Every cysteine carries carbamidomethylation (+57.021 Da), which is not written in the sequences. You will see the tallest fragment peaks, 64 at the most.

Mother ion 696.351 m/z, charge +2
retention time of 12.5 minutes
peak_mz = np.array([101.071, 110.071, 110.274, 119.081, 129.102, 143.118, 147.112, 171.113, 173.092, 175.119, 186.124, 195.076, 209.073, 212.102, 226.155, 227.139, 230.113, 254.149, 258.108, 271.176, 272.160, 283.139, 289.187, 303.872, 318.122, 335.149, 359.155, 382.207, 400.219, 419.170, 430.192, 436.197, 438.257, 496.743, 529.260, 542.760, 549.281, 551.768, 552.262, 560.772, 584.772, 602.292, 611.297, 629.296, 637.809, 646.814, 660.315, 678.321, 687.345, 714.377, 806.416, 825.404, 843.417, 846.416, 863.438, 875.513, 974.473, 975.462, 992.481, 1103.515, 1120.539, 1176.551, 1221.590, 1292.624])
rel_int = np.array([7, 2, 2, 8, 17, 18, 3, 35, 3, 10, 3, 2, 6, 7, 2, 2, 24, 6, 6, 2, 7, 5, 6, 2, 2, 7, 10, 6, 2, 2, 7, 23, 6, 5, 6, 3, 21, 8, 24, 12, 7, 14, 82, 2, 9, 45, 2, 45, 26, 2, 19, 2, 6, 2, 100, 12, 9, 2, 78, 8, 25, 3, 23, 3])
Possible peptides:
1. VATQEGKEITCR - confident, 99%
Elemental formula: C56H98N18O21S
Theoretical neutral mass: 1390.6875 Da
Matched intensity: 89%
Cleavages seen: 11 of 11
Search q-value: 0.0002
Source protein: Gamma-glutamylcyclotransferase (GGCT, O75223)
Neutral mass: 1390.687 Da
Residues the ladder does not order: none
Fragment matches:
ion	m/z
y7+	863.44
y10++	611.30
y8+	992.48
y11++	646.81
y5+	678.32
b2+	171.11
prec-H2O++	687.35
y9+	1120.54
y9-NH3++	552.26
internal TQ	230.11
y3+	436.20
y10+	1221.59
y4+	549.28
y6+	806.42
a2+	143.12
y10-H2O++	602.29
y9++	560.77
y1+	175.12
internal TQE	359.16
y8-H2O+	974.47
y11-H2O++	637.81
y9-NH3+	1103.52
y9-H2O++	551.77
immonium Q	101.07
internal TQ-H2O	212.10
internal ATQE	430.19
y2+	335.15
b3+	272.16
internal QE	258.11
b5+	529.26
b3-H2O+	254.15
b4-H2O+	382.21
b8+	843.42
y8++	496.74
internal GK	186.12
internal AT	173.09
y11+	1292.62
y8-NH3+	975.46
b4+	400.22
b7+	714.38
y2-NH3+	318.12
y5-H2O+	660.32
b8-H2O+	825.40
y7-NH3+	846.42
y3-NH3+	419.17

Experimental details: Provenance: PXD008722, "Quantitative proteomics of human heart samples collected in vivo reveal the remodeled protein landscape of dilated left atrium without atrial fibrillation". The sample is from Homo sapiens. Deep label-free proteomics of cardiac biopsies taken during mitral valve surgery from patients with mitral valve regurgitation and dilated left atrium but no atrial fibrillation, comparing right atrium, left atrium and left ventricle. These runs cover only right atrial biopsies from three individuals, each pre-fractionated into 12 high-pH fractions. Sample conditions: material: right atrium biopsy; clinical group: mitral valve regurgitation; fraction: 1. The protease here was trypsin. Instrument: Q Exactive (fragmentation by HCD).